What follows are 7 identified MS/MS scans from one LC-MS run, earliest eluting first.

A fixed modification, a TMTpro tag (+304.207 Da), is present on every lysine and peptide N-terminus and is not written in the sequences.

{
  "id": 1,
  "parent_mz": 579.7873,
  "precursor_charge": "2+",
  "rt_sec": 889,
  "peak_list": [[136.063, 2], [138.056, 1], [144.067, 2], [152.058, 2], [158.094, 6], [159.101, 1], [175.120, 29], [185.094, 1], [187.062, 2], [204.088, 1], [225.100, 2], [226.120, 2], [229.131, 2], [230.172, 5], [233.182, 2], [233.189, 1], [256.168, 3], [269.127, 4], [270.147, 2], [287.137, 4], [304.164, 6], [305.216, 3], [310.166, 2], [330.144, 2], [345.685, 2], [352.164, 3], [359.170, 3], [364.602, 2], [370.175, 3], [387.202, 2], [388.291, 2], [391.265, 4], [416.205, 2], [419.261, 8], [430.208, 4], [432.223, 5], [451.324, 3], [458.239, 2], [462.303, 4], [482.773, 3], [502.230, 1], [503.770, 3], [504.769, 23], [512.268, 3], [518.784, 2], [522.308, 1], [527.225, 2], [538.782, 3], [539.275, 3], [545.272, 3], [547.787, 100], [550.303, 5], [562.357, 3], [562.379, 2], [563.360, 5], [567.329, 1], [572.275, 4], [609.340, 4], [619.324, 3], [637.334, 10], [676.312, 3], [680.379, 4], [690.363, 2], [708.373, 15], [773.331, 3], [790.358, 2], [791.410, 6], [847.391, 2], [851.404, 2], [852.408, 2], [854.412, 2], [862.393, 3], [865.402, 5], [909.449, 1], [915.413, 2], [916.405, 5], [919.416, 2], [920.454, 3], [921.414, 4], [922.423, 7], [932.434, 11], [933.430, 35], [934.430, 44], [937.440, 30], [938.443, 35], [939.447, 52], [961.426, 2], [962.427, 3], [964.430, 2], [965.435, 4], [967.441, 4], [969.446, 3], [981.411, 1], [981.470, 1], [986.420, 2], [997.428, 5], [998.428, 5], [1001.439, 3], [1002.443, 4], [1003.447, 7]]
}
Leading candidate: NMSAM(ox)ER (99%)
Formula: C39[13C]7H80N12[15N]2O16S2 | Mass error: +9.2 ppm | Matched intensity: 34% | Bond coverage: 6 of 6
Fragment matches: 158.094 y1-NH3, 175.120 y1, 287.137 y2-NH3, 304.164 y2, 305.216 whole tag, 387.202 y3-CH4SO, 391.265 a1, 419.261 b1, 458.239 y4-CH4SO, 522.308 a2, 545.272 y5-CH4SO, 547.787 precursor-CH4SO²⁺, 550.303 b2, 609.340 a3, 619.324 b3-H2O, 637.334 b3, 676.312 y6-CH4SO, 680.379 a4, 690.363 b4-H2O, 708.373 b4, 791.410 b5-CH4SO, 920.454 b6-CH4SO

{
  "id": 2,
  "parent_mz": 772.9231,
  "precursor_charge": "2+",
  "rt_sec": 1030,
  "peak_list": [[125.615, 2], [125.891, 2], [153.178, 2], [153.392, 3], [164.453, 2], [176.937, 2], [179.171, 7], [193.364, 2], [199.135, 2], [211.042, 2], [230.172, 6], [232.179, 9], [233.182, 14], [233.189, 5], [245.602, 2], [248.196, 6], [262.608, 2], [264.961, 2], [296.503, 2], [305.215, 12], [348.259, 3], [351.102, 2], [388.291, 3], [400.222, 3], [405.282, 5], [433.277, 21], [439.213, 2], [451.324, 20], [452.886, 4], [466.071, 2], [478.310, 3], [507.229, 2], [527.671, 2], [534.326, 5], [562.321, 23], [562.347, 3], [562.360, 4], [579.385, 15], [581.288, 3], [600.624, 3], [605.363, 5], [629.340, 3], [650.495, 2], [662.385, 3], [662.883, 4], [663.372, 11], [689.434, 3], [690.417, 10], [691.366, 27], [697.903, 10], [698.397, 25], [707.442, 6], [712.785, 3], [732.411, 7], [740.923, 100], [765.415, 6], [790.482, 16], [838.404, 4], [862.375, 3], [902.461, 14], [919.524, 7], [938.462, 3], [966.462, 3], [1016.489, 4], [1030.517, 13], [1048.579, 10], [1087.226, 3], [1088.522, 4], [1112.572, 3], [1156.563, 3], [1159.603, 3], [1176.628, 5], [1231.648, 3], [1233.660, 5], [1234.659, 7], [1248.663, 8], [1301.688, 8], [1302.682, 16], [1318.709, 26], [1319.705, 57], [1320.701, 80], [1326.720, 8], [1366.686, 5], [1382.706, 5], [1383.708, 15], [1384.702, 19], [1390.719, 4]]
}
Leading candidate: QEEM(ox)QQK (99%)
Formula: C52[13C]14H111N13[15N]4O22S | Mass error: +10.0 ppm | Matched intensity: 40% | Bond coverage: 6 of 6
Fragment matches: 305.215 whole tag, 405.282 a1, 433.277 b1, 451.324 y1, 534.326 a2, 562.321 b2, 562.360 y2-NH3, 579.385 y2, 663.372 a3, 689.434 y3-H2O, 690.417 y3-NH3, 691.366 b3, 707.442 y3, 740.923 precursor-CH4SO²⁺, 790.482 y4-CH4SO, 838.404 b4, 902.461 b5-CH4SO, 919.524 y5-CH4SO, 938.462 a5, 966.462 b5, 1030.517 b6-CH4SO, 1112.572 y6

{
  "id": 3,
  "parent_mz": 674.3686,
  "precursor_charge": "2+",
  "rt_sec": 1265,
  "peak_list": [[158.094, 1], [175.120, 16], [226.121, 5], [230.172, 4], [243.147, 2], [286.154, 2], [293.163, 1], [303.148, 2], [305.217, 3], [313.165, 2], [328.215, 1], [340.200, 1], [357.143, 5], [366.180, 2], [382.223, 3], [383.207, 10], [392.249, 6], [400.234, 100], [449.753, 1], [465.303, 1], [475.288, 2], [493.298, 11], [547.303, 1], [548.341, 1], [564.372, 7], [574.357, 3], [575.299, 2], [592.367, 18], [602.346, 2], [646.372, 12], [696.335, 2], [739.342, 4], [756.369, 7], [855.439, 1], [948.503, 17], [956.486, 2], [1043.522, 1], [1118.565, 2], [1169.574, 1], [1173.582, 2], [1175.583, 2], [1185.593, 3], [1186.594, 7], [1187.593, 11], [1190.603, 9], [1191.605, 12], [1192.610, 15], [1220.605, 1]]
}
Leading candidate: STVPGSDPQR (99%)
Formula: C50[13C]7H95N15[15N]2O20 | Mass error: +8.3 ppm | Matched intensity: 68% | Bond coverage: 5 of 9
Fragment matches: 158.094 y1-NH3, 175.120 y1, 226.121 internal PQ, 286.154 y2-NH3, 305.217 whole tag, 357.143 internal PGSD, 382.223 y3-H2O, 383.207 y3-NH3, 392.249 b1, 400.234 y3, 465.303 a2, 475.288 b2-H2O, 493.298 b2, 564.372 a3, 574.357 b3-H2O, 592.367 b3, 739.342 y7-NH3, 756.369 y7, 855.439 y8, 948.503 b7, 956.486 y9

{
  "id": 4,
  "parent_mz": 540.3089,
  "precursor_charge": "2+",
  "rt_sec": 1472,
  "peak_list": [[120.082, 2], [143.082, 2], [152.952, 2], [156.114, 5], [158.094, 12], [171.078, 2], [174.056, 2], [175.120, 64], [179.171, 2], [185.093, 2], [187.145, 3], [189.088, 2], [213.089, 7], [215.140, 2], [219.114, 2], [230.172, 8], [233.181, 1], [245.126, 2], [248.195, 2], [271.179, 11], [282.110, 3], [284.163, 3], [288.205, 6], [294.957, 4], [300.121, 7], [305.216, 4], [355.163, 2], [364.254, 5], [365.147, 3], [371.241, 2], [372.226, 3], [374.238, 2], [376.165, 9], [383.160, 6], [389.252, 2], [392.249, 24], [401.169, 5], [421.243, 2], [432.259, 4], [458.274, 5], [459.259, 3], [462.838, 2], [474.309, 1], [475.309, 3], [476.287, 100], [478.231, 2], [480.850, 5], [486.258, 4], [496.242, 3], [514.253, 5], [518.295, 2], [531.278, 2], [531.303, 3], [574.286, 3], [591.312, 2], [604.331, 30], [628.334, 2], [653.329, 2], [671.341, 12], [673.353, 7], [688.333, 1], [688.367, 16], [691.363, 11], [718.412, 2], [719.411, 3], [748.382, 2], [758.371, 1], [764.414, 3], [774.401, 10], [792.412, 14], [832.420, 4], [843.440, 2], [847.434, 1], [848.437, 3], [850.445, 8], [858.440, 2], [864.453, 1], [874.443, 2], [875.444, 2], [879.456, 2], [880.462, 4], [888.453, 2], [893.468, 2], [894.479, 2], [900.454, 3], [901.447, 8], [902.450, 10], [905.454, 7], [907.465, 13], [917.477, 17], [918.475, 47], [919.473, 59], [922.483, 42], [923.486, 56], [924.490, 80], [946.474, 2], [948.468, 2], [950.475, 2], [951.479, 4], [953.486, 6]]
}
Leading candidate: SPDSTLR (99%)
Formula: C39[13C]7H79N11[15N]2O16 | Mass error: +8.3 ppm | Matched intensity: 42% | Bond coverage: 6 of 6
Fragment matches: 158.094 y1-NH3, 175.120 y1, 271.179 y2-NH3, 282.110 internal PDS-H2O, 288.205 y2, 300.121 internal PDS, 305.216 whole tag, 364.254 a1, 371.241 y3-H2O, 372.226 y3-NH3, 389.252 y3, 392.249 b1, 401.169 internal PDST, 458.274 y4-H2O, 459.259 y4-NH3, 476.287 y4, 514.253 internal PDSTL, 531.303 precursor-H2O²⁺, 574.286 y5-NH3, 591.312 y5, 604.331 b3, 671.341 y6-NH3, 673.353 b4-H2O, 688.367 y6, 691.363 b4, 764.414 a5, 774.401 b5-H2O, 792.412 b5

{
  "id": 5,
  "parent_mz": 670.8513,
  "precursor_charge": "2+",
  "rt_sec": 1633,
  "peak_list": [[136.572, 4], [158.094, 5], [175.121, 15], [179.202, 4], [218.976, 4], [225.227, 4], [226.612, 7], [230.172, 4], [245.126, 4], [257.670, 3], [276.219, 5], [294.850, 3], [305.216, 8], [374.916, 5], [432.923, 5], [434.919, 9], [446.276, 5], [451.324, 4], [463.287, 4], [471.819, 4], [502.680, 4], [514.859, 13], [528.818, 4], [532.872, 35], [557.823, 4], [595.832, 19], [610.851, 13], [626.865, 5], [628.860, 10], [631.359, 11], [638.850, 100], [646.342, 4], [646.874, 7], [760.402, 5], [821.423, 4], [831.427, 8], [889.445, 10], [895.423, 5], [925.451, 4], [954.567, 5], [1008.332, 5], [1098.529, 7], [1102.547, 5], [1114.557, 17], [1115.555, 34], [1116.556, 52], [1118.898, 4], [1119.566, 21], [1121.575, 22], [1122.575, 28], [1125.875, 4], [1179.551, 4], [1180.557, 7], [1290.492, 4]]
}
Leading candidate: M(ox)EEANLASR (90%)
Formula: C48[13C]7H94N14[15N]2O20S | Mass error: +11.5 ppm | Matched intensity: 30% | Bond coverage: 5 of 8
Fragment matches: 158.094 y1-NH3, 175.121 y1, 245.126 y2-NH3, 305.216 whole tag, 446.276 y4, 631.359 y6, 638.850 precursor-CH4SO²⁺, 646.342 b3-CH4SO, 760.402 y7, 831.427 b5-CH4SO, 889.445 y8, 895.423 b5

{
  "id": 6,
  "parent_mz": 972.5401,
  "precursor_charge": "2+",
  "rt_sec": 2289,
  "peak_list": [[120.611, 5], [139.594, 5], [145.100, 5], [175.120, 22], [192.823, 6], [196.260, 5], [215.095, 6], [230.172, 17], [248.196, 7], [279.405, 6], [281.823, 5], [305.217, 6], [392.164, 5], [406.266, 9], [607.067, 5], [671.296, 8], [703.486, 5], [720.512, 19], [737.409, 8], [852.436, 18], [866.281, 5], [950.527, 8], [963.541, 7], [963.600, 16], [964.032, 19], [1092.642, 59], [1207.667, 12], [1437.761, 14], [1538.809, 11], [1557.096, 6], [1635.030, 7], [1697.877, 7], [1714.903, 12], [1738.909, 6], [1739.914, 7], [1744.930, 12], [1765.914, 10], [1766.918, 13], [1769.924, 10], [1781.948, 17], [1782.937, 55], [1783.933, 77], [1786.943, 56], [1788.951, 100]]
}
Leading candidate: TTTEDENEKLR (99%)
Formula: C69[13C]14H140N18[15N]4O30 | Mass error: +10.3 ppm | Matched intensity: 31% | Bond coverage: 7 of 10
Fragment matches: 175.120 y1, 305.217 whole tag, 406.266 b1, 703.486 y3-NH3, 720.512 y3, 737.409 b4, 852.436 b5, 963.541 precursor-H2O²⁺, 963.600 y5, 964.032 precursor-NH3²⁺, 1092.642 y6, 1207.667 y7, 1437.761 y9, 1538.809 y10

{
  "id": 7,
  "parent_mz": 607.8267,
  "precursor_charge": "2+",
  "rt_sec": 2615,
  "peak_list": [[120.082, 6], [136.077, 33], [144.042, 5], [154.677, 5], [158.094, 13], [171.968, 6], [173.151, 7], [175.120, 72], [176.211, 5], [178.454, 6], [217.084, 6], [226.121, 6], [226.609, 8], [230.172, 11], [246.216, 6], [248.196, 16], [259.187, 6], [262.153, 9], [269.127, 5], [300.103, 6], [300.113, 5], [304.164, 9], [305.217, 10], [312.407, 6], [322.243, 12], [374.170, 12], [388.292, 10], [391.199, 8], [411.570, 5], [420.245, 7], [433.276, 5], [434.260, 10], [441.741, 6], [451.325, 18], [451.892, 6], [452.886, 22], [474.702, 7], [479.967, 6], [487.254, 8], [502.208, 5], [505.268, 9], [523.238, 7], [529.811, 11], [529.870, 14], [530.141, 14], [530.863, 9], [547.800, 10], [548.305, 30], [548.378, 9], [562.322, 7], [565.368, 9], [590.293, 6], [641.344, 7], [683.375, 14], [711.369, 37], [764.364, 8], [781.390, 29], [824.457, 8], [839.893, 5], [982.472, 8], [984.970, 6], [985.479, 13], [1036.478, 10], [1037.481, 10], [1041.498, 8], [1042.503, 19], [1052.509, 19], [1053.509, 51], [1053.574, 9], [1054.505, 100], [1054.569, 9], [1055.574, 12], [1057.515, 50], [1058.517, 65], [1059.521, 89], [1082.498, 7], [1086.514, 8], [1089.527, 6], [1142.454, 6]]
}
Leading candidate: ENYLSER (99%)
Formula: C46[13C]7H84N12[15N]2O18 | Mass error: +10.3 ppm | Matched intensity: 26% | Bond coverage: 6 of 6
Fragment matches: 136.077 Y immonium, 158.094 y1-NH3, 175.120 y1, 304.164 y2, 305.217 whole tag, 374.170 y3-NH3, 391.199 y3, 434.260 b1, 487.254 y4-NH3, 548.305 b2, 683.375 a3, 711.369 b3, 764.364 y6-NH3, 781.390 y6, 824.457 b4

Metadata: The material is from Mus musculus. Tissue fractions separated on short gels, in-gel trypsin digestion, TMT 18-plex labelling, pooling, basic pH RP offline fractionation, then nano C18 RP LC-MS/MS (90 min) on Orbitrap Exploris 480 in data-dependent HCD mode. Recorded for this sample: run type: fraction series; material: cerebellum; fraction: 42. Protease: trypsin. Instrument and fragmentation method: Orbitrap Exploris 480, HCD.